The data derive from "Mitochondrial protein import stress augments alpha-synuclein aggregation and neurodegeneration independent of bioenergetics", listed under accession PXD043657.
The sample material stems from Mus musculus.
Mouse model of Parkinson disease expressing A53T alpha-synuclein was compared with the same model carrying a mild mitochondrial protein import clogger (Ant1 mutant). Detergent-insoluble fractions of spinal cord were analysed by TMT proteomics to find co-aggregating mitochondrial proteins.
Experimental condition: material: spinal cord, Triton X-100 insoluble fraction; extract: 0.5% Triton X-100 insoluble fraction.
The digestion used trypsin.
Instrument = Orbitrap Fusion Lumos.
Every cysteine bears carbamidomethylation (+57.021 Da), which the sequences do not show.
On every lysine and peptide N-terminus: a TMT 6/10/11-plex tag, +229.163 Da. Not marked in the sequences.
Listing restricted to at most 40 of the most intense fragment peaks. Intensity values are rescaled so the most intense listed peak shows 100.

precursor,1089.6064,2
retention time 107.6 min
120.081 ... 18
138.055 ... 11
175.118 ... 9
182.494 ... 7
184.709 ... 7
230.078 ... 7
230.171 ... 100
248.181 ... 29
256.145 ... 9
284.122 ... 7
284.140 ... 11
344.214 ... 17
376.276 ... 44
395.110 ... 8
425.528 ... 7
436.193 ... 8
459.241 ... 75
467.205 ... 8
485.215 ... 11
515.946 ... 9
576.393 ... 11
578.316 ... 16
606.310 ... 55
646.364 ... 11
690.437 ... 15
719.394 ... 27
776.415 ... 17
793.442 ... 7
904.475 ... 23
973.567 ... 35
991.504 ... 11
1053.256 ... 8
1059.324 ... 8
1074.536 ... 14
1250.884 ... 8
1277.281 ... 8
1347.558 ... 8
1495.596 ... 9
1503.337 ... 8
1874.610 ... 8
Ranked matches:
1. NDFIGQSTIPWNSLK	high
PTMs: only the fixed ones; Elemental formula: C94[13C]8H158N22[15N]2O28; Mass error: +4.4 ppm; Matched intensity: 72%; Cleavages seen: 11 of 14; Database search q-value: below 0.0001; Protein match: 1-phosphatidylinositol 4,5-bisphosphate phosphodiesterase delta-1 (Plcd1, Q8R3B1); Residues: 713-727; Species: Mus musculus; Observed mass: 2177.198 Da; Stretches of unproven order: T8-I9, P10-W11, S13-L14
Peak identities: imm. F (120.08) | cleaved tag (230.17) | int PW-CO (256.15) | int PW (284.14) | b1 (344.21) | y1 (376.28) | b2 (459.24) | int PWNS (485.22) | y3 (576.39) | a3 (578.32) | b3 (606.31) | y4 (690.44) | b4 (719.39) | b5 (776.42) | b6 (904.48) | y6 (973.57) | b7 (991.50) | b8-H2O (1074.54)